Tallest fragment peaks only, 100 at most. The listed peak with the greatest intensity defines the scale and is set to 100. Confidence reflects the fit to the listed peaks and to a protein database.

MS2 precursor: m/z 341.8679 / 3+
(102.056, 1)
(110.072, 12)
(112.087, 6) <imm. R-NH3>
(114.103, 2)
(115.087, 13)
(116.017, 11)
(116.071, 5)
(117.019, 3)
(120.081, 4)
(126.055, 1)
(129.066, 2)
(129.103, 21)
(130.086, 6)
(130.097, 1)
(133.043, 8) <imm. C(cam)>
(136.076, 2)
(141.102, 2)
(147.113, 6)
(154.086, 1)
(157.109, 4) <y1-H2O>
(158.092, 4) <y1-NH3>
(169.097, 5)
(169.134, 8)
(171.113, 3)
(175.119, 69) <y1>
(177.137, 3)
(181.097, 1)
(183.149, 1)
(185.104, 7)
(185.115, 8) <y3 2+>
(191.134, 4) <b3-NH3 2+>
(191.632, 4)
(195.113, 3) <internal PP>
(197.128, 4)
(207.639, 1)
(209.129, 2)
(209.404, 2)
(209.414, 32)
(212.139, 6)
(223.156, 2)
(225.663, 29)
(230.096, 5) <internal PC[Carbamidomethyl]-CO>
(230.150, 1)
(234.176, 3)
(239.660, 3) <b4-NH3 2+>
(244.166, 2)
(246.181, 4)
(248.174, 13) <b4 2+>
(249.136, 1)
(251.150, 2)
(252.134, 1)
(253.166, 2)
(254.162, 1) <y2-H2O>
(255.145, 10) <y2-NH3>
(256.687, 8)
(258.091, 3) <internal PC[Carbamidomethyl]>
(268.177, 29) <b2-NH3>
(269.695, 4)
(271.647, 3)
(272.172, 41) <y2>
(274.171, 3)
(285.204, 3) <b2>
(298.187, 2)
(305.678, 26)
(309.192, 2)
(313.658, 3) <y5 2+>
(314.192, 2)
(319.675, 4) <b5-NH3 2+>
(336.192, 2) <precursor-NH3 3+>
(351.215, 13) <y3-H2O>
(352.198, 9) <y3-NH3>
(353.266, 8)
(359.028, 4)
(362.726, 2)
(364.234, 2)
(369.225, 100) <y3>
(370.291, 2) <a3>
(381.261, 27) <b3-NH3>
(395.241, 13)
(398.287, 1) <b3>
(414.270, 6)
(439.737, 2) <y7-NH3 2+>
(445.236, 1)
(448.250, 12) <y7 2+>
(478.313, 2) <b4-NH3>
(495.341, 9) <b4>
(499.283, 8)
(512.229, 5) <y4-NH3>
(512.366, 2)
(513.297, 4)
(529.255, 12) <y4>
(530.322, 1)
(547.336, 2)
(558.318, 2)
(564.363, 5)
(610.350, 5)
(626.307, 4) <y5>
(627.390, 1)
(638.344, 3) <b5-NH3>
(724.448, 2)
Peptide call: KRLPC[Carbamidomethyl]PPR
Reliability: toss-up, 50%
Other contenders: KRIPC[Carbamidomethyl]PPR - toss-up, 50%
Precursor neutral mass: 1022.582 Da

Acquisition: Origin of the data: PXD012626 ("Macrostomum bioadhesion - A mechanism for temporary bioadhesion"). Sample organism: Macrostomum lignano. Conditions of this sample: strain: DV1; material: tail tissue; extract: deglycosylated. The protease here was trypsin. MS instrument: Q Exactive | fragmentation: HCD.